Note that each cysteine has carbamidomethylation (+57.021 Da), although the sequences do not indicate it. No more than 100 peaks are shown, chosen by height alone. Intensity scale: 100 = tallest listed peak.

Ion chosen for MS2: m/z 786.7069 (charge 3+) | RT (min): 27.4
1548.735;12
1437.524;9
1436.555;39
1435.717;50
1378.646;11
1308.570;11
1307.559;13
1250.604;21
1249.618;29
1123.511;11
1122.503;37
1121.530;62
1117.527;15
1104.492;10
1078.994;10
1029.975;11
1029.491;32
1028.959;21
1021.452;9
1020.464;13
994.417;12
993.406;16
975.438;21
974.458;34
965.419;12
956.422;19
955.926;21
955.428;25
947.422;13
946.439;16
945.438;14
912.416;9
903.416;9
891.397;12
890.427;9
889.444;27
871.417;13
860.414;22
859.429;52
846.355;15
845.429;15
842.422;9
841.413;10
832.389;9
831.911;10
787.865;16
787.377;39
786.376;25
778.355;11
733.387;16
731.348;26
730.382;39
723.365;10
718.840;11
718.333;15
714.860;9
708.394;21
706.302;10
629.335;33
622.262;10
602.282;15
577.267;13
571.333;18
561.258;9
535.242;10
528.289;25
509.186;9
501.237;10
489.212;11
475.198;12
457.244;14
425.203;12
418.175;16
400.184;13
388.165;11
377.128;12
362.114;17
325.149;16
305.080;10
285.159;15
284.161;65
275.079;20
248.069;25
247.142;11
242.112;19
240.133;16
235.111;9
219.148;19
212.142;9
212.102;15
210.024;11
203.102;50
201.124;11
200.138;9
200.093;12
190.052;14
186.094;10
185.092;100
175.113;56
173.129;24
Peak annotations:
b2-H2O: 185.09
b2-H2O 13C: 186.09
b2: 203.10
b3-H2O: 284.16
internal SCN: 362.11
internal CNL: 388.17
y4: 457.24
internal SCNL: 475.20
y5: 528.29
y10^2+: 561.26
y6: 629.34
y13^2+: 718.33
y13^2+ 13C: 718.84
y7: 730.38
y15^2+: 831.91
y8-H2O: 841.41
y8-H2O 13C: 842.42
y8: 859.43
y16-NH3^2+: 903.42
y17-H2O^2+: 946.44
y17^2+: 955.43
y17^2+ 13C: 955.93
y17^2+ 13C2: 956.42
y9: 974.46
y18-NH3^2+: 1020.46
y18^2+: 1028.96
y10-NH3: 1104.49
y10: 1121.53
y11: 1249.62
y12: 1378.65
y14: 1548.74
Candidates, best first:
  TTVFSCNLGEKFDETTAD[-18.0106]GRK | 80%
  anything else | 20%
Measured neutral mass: 2357.099 Da

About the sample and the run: Biological source: Mus musculus. The sample: strain: C57BL/6J; material: retina; extract: global proteome (no glycan enrichment). Enzyme used for proteolysis: trypsin. Data were collected with HCD fragmentation on LTQ Orbitrap Velos.